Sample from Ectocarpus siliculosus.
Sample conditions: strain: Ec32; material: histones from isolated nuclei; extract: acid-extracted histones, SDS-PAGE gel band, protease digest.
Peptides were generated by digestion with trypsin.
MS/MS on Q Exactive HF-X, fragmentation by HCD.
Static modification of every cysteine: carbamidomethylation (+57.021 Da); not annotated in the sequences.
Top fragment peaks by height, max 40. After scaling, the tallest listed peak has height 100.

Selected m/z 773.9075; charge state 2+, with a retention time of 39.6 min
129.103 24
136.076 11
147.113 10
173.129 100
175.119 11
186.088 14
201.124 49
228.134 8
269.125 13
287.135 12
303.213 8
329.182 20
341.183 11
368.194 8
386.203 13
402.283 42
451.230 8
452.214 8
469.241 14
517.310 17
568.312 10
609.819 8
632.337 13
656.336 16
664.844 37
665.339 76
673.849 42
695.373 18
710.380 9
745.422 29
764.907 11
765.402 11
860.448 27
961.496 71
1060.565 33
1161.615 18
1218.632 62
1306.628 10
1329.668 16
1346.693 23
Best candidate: TVQGTVTDLDDVRK
Estimated confidence: near certain
Modified residues: none; Elemental formula: C64H111N19O25; Theoretical neutral mass: 1545.7999 Da; Intensity explained: 89%; Source protein: Flavine reductase (Esi_0035_0117, D7FYW5); Protein positions: 99-112; Neutral mass: 1545.800 Da
Labelled peaks:
129.103 24 y(1)-H2O
136.076 11 n/a
147.113 10 y(1)
173.129 100 a(2)
175.119 11 n/a
186.088 14 internal QG
201.124 49 b(2)
228.134 8 internal VQ
269.125 13 internal QGT-H2O
287.135 12 internal QGT
303.213 8 y(2)
329.182 20 b(3)
341.183 11 n/a
368.194 8 b(4)-H2O
386.203 13 b(4)
402.283 42 y(3)
451.230 8 n/a
452.214 8 n/a
469.241 14 b(5)-H2O
517.310 17 y(4)
568.312 10 b(6)-H2O
609.819 8 y(11)^2
632.337 13 y(5)
656.336 16 n/a
664.844 37 y(12)-H2O^2
665.339 76 y(12)-NH3^2
673.849 42 y(12)^2
695.373 18 n/a
710.380 9 n/a
745.422 29 y(6)
764.907 11 precursor-H2O^2
765.402 11 precursor-NH3^2
860.448 27 y(7)
961.496 71 y(8)
1060.565 33 y(9)
1161.615 18 y(10)
1218.632 62 y(11)
1306.628 10 n/a
1329.668 16 y(12)-NH3
1346.693 23 y(12)